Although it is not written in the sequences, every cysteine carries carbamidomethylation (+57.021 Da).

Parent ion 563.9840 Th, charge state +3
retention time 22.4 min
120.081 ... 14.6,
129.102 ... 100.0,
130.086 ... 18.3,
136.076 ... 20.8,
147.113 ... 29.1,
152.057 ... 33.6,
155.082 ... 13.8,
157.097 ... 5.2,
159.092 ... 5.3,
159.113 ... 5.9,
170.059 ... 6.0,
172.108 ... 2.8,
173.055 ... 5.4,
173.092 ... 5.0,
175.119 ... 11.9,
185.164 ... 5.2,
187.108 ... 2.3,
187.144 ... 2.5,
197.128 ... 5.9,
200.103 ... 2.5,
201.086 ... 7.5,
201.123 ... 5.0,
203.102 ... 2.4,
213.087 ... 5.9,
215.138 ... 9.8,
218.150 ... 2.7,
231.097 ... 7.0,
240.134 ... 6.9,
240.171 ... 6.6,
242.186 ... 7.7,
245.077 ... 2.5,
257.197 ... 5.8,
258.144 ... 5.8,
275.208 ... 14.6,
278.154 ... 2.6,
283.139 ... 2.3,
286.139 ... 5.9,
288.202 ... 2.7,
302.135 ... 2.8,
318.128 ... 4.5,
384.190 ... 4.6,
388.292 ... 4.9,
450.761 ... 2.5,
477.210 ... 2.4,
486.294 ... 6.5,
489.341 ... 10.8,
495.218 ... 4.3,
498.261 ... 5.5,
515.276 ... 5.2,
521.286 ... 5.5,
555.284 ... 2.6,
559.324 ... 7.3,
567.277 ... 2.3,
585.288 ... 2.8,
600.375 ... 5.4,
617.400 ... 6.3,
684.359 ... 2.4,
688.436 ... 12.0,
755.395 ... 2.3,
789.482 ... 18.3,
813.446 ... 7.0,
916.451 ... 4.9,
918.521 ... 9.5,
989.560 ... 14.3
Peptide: (carb)-KITESVAETAQTIKK
How sure: 0.99
PTMs: carbamylation on the N-terminus; Formula: C72H128N20O26; Monoisotopic mass: 1688.9309 Da; Intensity explained: 51%; Bonds covered: 11 of 14; Protein: Synapse-associated protein 1 (SYAP1, Q96A49); Position in protein: 71-85; Organism: Homo sapiens
Assigned peaks:
120.081 ... 14.6 <n/a>,
129.102 ... 100.0 <y1-H2O>,
130.086 ... 18.3 <y1-NH3>,
136.076 ... 20.8 <n/a>,
147.113 ... 29.1 <y1>,
152.057 ... 33.6 <n/a>,
155.082 ... 13.8 <n/a>,
157.097 ... 5.2 <n/a>,
159.092 ... 5.3 <n/a>,
159.113 ... 5.9 <n/a>,
170.059 ... 6.0 <n/a>,
172.108 ... 2.8 <b1>,
173.055 ... 5.4 <n/a>,
173.092 ... 5.0 <n/a>,
175.119 ... 11.9 <n/a>,
185.164 ... 5.2 <n/a>,
187.108 ... 2.3 <n/a>,
187.144 ... 2.5 <n/a>,
197.128 ... 5.9 <n/a>,
200.103 ... 2.5 <n/a>,
201.086 ... 7.5 <n/a>,
201.123 ... 5.0 <n/a>,
203.102 ... 2.4 <n/a>,
213.087 ... 5.9 <n/a>,
215.138 ... 9.8 <n/a>,
218.150 ... 2.7 <n/a>,
231.097 ... 7.0 <n/a>,
240.134 ... 6.9 <n/a>,
240.171 ... 6.6 <n/a>,
242.186 ... 7.7 <n/a>,
245.077 ... 2.5 <n/a>,
257.197 ... 5.8 <a2>,
258.144 ... 5.8 <b4 2+>,
275.208 ... 14.6 <y2>,
278.154 ... 2.6 <n/a>,
283.139 ... 2.3 <n/a>,
286.139 ... 5.9 <n/a>,
288.202 ... 2.7 <n/a>,
302.135 ... 2.8 <internal-AET>,
318.128 ... 4.5 <internal-TES>,
384.190 ... 4.6 <n/a>,
388.292 ... 4.9 <y3>,
450.761 ... 2.5 <y8-H2O 2+>,
477.210 ... 2.4 <n/a>,
486.294 ... 6.5 <n/a>,
489.341 ... 10.8 <y4>,
495.218 ... 4.3 <n/a>,
498.261 ... 5.5 <b4-NH3>,
515.276 ... 5.2 <b4>,
521.286 ... 5.5 <n/a>,
555.284 ... 2.6 <n/a>,
559.324 ... 7.3 <n/a>,
567.277 ... 2.3 <n/a>,
585.288 ... 2.8 <b5-NH3>,
600.375 ... 5.4 <y5-NH3>,
617.400 ... 6.3 <y5>,
684.359 ... 2.4 <b6-NH3>,
688.436 ... 12.0 <y6>,
755.395 ... 2.3 <b7-NH3>,
789.482 ... 18.3 <y7>,
813.446 ... 7.0 <n/a>,
916.451 ... 4.9 <n/a>,
918.521 ... 9.5 <y8>,
989.560 ... 14.3 <y9>

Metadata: The origin of the sample is Homo sapiens. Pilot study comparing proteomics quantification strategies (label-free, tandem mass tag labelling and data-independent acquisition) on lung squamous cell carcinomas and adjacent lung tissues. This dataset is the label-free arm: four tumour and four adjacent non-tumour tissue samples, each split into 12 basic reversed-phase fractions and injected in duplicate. Conditions of this sample: material: lung tissue; clinical group: lung squamous cell carcinoma tumor; method: label-free LC-MS/MS, Q Exactive, basic reversed-phase fractionation; fraction: bRPLC fraction 04. Digestion of the proteins employed trypsin. These are HCD spectra.